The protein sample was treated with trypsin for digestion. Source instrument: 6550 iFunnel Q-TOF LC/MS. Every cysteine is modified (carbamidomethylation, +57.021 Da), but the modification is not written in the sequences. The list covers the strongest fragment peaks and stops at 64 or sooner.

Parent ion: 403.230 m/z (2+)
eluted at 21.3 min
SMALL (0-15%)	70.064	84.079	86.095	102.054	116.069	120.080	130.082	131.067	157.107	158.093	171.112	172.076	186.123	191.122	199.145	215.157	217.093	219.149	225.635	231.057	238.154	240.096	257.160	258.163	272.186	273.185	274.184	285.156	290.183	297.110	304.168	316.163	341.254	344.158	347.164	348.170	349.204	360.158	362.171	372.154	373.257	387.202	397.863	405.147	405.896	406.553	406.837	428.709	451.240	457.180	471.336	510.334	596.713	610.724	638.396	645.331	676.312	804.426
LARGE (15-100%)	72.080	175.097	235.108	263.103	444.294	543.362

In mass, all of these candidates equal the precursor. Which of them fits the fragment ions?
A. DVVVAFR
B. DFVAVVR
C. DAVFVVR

The answer is B.

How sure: high
Peak annotations:
274.18 → y2
373.26 → y3
444.29 → y4
543.36 → y5
272.19 → y5++
263.10 → b2
362.17 → b3
157.11 → y1-H2O
158.09 → y1-NH3
257.16 → y2-NH3
344.16 → b3-H2O
235.11 → a2
171.11 → int VA
199.15 → int VV
72.08 → immonium V
120.08 → immonium F